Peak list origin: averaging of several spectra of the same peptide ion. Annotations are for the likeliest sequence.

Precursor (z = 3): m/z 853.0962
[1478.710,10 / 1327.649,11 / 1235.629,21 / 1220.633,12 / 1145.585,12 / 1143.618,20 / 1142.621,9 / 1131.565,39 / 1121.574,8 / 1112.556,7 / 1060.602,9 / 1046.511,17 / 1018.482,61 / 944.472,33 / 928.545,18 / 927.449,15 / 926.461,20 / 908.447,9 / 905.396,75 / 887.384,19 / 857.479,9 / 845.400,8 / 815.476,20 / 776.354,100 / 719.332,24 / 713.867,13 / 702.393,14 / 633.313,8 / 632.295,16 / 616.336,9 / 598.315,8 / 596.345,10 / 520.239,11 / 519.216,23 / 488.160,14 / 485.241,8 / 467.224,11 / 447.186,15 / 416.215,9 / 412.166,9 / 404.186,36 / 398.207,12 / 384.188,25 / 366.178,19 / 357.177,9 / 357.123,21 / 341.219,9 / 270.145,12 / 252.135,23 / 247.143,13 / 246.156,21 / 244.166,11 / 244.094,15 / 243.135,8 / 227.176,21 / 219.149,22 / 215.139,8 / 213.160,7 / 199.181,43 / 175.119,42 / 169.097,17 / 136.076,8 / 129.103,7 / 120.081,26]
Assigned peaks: 175.119 (y1) | 404.186 (y3) | 519.216 (y4) | 632.295 (y5) | 719.332 (y6) | 776.354 (y7) | 905.396 (y8) | 1018.482 (y9) | 1131.565 (y10) | 1235.629 (y24^2+) | 416.215 (b5) | 616.336 (b7) | 845.400 (b9) | 944.472 (b10) | 1112.556 (b12) | 1327.649 (b14) | 887.384 (y8-H2O) | 398.207 (b5-H2O) | 485.241 (b6-H2O) | 598.315 (b7-H2O) | 926.461 (b10-H2O) | 927.449 (b10-NH3) | 169.097 (int. PA) | 199.181 (int. LI-CO) | 213.160 (int. VL) | 215.139 (int. IE-CO) | 227.176 (int. LI) | 243.135 (int. IE) | 252.135 (int. PAT-H2O) | 270.145 (int. PAT) | 384.188 (int. PATN) | 596.345 (int. PATNVL)
Putative IDs: {"SAGSLSLNDVPATNVLIEGSIDNDR": "99%"}
Calculated monoisotopic mass: 2556.2667 Da | Bond coverage: 16 of 24 | Source protein: AsmA family protein YicH (yicH, P31433) | Position in protein: 169-193

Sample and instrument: The sample was taken from Escherichia coli. Fragmentation technique: HCD.